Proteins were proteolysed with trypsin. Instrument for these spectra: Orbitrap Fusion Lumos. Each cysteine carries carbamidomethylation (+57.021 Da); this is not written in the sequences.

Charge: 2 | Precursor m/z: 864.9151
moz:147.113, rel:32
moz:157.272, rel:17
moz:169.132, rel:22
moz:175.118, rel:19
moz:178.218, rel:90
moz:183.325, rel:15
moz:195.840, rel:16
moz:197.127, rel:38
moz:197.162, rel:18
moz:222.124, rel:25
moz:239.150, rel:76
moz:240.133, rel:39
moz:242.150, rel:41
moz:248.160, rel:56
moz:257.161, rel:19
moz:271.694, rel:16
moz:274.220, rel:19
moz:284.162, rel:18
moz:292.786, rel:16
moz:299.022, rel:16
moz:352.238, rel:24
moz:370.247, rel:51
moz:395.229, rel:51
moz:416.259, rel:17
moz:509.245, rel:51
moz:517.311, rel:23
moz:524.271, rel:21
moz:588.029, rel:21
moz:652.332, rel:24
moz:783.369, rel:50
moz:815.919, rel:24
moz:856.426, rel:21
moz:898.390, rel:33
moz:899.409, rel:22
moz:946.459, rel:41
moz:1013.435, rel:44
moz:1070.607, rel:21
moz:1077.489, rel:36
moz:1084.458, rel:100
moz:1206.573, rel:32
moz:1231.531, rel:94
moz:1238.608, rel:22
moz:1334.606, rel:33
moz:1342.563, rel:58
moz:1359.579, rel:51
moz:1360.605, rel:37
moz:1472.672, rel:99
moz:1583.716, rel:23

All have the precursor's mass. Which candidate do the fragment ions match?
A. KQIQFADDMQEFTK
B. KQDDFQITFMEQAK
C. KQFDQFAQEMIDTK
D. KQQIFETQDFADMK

A. Tally of matched b and y ions: 17 for A, 3 for B, 4 for C and 5 for D.

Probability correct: 0.99
What each peak is:
147.11 → y1
239.15 → b2-H2O
240.13 → b2-NH3
242.15 → internal-QI
248.16 → y2
257.16 → b2
352.24 → b3-H2O
370.25 → b3
395.23 → y3
524.27 → y4
652.33 → y5
783.37 → y6
898.39 → y7
946.46 → b8
1013.44 → y8
1077.49 → b9
1084.46 → y9
1231.53 → y10
1334.61 → b11
1342.56 → y11-NH3
1359.58 → y11
1472.67 → y12
1583.72 → y13-NH3